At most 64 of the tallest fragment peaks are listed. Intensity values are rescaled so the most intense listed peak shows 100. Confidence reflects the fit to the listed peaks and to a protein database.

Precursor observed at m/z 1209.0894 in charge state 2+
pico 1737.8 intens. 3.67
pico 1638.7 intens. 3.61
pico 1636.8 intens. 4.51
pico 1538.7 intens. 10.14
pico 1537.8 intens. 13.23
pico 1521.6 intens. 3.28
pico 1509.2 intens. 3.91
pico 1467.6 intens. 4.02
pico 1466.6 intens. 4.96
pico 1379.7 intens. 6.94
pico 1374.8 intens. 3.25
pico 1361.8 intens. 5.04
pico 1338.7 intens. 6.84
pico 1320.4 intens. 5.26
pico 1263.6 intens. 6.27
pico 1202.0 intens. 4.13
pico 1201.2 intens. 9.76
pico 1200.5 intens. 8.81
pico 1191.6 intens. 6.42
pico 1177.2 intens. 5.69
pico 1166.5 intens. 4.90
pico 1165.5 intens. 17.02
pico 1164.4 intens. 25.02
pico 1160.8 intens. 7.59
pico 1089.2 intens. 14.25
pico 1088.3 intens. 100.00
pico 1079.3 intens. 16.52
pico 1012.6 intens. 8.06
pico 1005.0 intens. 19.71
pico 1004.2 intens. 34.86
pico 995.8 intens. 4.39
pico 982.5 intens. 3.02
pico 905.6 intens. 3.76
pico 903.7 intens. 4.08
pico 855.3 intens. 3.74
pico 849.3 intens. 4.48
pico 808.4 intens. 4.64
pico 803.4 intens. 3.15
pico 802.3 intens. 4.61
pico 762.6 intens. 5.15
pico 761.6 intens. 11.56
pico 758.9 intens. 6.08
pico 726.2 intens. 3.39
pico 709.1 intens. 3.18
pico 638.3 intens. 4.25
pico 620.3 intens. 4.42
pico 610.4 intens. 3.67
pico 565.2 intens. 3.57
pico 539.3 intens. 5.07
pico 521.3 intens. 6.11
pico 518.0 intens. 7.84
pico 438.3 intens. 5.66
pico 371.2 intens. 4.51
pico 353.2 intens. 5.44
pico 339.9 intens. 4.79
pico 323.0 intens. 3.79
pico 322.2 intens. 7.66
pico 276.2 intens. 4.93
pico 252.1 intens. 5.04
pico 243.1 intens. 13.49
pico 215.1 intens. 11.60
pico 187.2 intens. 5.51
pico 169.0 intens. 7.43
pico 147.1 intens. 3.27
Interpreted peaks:
147.1	y1+
215.1	a2+
243.1	b2+
276.2	y2+
322.2	b3-H2O+
371.2	y3-H2O+
849.3	y7+
1004.2	y19++
1088.3	y21++
1164.4	y10+
1165.5	y10+ M+1
1379.7	y12+
1466.6	y13+
1467.6	y13+ M+1
1537.8	y14+
1538.7	y14+ M+1
1636.8	y15+
1638.7	b17-NH3+
1737.8	y16+
What it could be:
1) EIPAPTATVASSKPSMSEDELEK [almost certain]
Chemical formula: C102H169N25O40S
Monoisotopic mass: 2416.1679 Da
Precursor mass error: -1.5 ppm
Share of listed intensity explained: 50%
Backbone bonds with an ion: 11 of 22

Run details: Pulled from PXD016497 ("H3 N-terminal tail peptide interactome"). The origin of the sample is Xenopus laevis. Conditions of this sample: material: egg extract; extract: biotinylated H3.3 N-terminal tail peptide pull-down, streptavidin beads. The digesting enzyme was trypsin. The peptide ions were fragmented by HCD; the mass spectrometer was Orbitrap Fusion. The fragment scans are low resolution (about ±0.5 m/z).